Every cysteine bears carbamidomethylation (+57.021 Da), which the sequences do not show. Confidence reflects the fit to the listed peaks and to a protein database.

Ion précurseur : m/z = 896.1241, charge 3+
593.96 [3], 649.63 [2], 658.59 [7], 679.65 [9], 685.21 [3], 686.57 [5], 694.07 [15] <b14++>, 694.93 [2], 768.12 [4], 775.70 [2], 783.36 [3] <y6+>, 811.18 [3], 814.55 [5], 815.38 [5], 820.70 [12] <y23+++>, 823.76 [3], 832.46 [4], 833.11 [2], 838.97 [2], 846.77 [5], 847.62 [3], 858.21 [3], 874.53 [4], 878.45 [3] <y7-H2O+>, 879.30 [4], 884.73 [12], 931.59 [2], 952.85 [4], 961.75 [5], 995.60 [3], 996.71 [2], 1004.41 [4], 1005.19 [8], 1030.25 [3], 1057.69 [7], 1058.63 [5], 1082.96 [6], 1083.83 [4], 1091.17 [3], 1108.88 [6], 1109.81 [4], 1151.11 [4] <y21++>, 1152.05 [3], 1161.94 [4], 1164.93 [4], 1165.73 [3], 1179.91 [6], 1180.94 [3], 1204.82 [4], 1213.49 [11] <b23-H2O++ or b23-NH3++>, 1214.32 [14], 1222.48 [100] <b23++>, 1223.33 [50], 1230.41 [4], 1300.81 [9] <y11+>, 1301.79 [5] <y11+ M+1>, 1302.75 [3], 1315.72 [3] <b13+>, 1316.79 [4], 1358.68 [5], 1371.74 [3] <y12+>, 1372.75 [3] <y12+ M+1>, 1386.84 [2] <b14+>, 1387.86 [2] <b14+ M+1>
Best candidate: NLTGHGVGLSLHEAPAHVLNYFDPK [90%]
Error: -5.9 ppm | Explained intensity: 39% | Cleavages seen: 6 of 24 | From protein: Methionine aminopeptidase (map, P0A078) | Residues the ladder does not order: N1-L2, T3-G4, H5-E13, P15-L19, N20-D23, P24-K25

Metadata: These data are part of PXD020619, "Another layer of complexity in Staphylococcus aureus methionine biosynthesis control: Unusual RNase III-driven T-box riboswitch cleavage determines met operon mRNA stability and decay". The material is from Staphylococcus aureus subsp. aureus str. Newman. The sample: strain: Newman; material: cells; medium: chemically defined medium without methionine; treatment: methionine addition after methionine deprivation; dose: 10 mM methionine; time: 60 min after methionine addition; method: Orbitrap Elite, label-free. For digestion, trypsin was used. MS2 fragmentation method: CID. The fragment scans are low resolution (about ±0.5 m/z).